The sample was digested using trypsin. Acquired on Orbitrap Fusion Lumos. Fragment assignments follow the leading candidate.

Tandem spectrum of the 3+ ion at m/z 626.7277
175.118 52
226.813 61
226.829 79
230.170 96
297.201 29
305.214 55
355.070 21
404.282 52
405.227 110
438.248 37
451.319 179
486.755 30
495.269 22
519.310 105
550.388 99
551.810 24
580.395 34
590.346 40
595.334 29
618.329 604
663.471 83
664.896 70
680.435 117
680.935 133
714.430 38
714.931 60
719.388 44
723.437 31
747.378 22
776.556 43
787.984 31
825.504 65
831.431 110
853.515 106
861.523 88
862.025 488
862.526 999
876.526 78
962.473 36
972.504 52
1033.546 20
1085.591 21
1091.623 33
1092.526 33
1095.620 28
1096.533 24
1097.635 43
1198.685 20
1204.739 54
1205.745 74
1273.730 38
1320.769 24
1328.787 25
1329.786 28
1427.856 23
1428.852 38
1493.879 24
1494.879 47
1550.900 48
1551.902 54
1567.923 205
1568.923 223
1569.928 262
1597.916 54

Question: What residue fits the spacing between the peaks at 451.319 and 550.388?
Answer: Observed difference: 99.069. Matching residue: valine (V). Residue mass: 99.068.

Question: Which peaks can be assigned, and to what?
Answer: 305.214 is tag ion, 404.282 is b1, 438.248 is b5++, 451.319 is y1, 486.755 is b6-NH3++, 495.269 is b6++, 519.310 is b2, 550.388 is y2, 551.810 is b7++, 580.395 is y7++, 590.346 is b3, 663.471 is y3, 664.896 is b9++, 680.435 is y9++, 680.935 is y9++ M+1, 714.430 is b10++, 714.931 is b10++ M+1, 719.388 is b4, 776.556 is y4, 972.504 is b6-NH3, 1085.591 is b7-NH3, 1328.787 is b9, 1329.786 is b9 M+1, 1427.856 is b10, 1428.852 is b10 M+1

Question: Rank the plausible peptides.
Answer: [TMTpro]-VDAERNLLLVK[TMTpro]
Confidence in the match: very strong, 99%
Other possibilities: -

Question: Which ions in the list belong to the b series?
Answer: b1, b2, b3, b4, b5, b6, b7, b9 and b10.

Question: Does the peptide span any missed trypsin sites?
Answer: 1 left uncut: after R5.

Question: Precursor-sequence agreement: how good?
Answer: Calculation gives m/z 626.7271, hence an error of +0.9 ppm.